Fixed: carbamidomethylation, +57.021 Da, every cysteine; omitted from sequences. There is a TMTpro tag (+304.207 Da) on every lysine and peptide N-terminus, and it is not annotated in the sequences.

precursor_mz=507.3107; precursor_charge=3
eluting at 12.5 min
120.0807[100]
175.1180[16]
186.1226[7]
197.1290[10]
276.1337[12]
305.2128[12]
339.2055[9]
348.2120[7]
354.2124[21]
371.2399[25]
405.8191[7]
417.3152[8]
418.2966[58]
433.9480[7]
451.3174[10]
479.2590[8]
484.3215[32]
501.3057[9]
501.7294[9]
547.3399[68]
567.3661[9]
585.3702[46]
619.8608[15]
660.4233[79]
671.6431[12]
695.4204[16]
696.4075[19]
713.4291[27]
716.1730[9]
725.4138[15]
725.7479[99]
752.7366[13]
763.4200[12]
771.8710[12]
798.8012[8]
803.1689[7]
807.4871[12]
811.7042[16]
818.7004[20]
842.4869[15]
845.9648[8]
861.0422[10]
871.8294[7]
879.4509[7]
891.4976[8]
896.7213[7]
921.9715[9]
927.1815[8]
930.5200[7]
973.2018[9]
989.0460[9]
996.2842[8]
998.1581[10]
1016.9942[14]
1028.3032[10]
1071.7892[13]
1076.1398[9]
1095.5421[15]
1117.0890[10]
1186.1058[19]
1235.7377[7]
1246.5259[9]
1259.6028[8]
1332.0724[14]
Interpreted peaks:
y1 +R 175.1180
y3 +PV 371.2399
y3^2+ 186.1226
y4 +L 484.3215
y5 +T 585.3702
y6 +Q 713.4291
b1 +I 418.2966
b2 +E 547.3399
b3 +I 660.4233
b4 +F 807.4871
y3-17 354.2124
y5-18 567.3661
y6-18 695.4204
y6-17 696.4075
y6-18^2+ 348.2120
y7-18 842.4869
precursor-18^3+ 501.3057
internal-PV 197.1290
internal-FQ 276.1337
imm F 120.0807
intact tag 305.2128
Assignment: IEIFQTLPVR 99%
Molecular formula: C65[13C]7H119N15[15N]2O18 | Calculated mass: 1518.9095 Da | Precursor mass error: +0.5 ppm | Matched intensity: 53% | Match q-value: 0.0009 | Protein: Neural cell adhesion molecule 2 (NCAM2, O15394) | Position in protein: 583-592 | Taxon: Homo sapiens

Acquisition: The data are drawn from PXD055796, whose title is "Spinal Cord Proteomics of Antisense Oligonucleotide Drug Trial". The sample analysed here came from Homo sapiens. The peptides come from proteins digested with trypsin. The instrument was Orbitrap Astral, and the fragmentation method was HCD.